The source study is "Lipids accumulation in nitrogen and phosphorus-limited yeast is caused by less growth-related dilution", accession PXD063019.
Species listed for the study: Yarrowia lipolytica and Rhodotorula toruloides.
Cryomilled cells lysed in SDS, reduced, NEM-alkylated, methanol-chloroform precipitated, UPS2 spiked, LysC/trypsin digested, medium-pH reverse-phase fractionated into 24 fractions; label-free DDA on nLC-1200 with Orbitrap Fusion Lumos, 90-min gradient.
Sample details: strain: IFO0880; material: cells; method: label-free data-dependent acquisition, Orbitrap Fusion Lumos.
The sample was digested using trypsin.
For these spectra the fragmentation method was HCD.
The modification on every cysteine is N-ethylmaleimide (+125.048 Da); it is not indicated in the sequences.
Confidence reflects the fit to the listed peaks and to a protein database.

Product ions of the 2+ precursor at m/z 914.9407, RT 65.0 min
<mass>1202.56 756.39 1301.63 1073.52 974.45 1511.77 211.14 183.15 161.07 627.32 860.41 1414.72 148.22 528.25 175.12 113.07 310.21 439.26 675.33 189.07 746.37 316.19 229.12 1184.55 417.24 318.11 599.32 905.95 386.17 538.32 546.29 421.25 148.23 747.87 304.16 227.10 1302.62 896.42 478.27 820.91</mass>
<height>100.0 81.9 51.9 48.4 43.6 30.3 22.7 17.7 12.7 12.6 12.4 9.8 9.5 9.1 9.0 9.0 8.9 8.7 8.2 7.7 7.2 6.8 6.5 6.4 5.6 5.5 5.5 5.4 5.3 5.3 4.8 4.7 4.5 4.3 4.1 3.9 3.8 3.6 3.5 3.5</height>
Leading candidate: GMEPLVEVNNAEELER, almost certain, 99%
Mods: none
Error: -0.2 ppm
Observed mass: 1827.867 Da
Order taken from the database: G1-M2
Peak identities:
m/z 175.12: y1
m/z 304.16: y2
m/z 417.24: y3
m/z 546.29: y4
m/z 675.33: y5
m/z 746.37: y6
m/z 860.41: y7
m/z 974.45: y8
m/z 1073.52: y9
m/z 1202.56: y10
m/z 1301.63: y11
m/z 1414.72: y12
m/z 1511.77: y13
m/z 756.39: y13++
m/z 820.91: y14++
m/z 189.07: b2
m/z 318.11: b3
m/z 528.25: b5
m/z 627.32: b6
m/z 1184.55: y10-H2O
m/z 747.87: y13-NH3++
m/z 161.07: a2
m/z 599.32: a6
m/z 183.15: internal-PL-CO
m/z 211.14: internal-PL
m/z 227.10: internal-EP
m/z 229.12: internal-VE
m/z 310.21: internal-PLV
m/z 439.26: internal-EPLV
m/z 538.32: internal-PLVEV